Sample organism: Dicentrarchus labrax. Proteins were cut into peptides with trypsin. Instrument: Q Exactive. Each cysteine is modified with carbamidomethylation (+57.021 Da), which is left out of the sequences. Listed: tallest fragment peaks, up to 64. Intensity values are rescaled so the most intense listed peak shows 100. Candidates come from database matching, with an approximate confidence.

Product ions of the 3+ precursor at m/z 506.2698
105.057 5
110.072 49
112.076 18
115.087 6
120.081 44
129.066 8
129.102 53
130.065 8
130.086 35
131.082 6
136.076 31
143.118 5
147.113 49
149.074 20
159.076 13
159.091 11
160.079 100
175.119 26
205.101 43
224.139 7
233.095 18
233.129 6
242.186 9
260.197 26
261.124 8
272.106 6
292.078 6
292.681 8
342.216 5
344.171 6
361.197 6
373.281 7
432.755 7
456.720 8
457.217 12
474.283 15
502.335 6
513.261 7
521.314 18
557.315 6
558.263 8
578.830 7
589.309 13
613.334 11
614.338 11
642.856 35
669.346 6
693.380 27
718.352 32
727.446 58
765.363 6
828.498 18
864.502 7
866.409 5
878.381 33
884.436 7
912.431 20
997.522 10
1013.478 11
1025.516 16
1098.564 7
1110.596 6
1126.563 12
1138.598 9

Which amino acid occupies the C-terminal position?
Lysine (K)

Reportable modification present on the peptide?
None to report.

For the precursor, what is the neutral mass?
With 1.00728 as the proton mass, (m/z − 1.00728) × 3 = 1515.788 Da.

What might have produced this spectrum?
MTGADGRPPNFLLK
Match confidence: confident, 99%

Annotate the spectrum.
120.081 Imm-F | 129.102 y1-H2O | 130.086 y1-NH3 | 147.113 y1 | 205.101 a2 | 233.095 b2 | 242.186 y2-H2O | 260.197 y2 | 272.106 b3-H2O | 373.281 y3 | 502.335 y4-H2O | 521.314 y9^2 | 578.830 y10^2 | 642.856 y12^2 | 693.380 y13^2 | 828.498 y7
Probably co-isolated: MCEDLWR (2+), giving 175.119 y1 | 292.078 b2 | 361.197 y2 | 474.283 y3 | 589.309 y4 | 718.352 y5 | 878.381 y6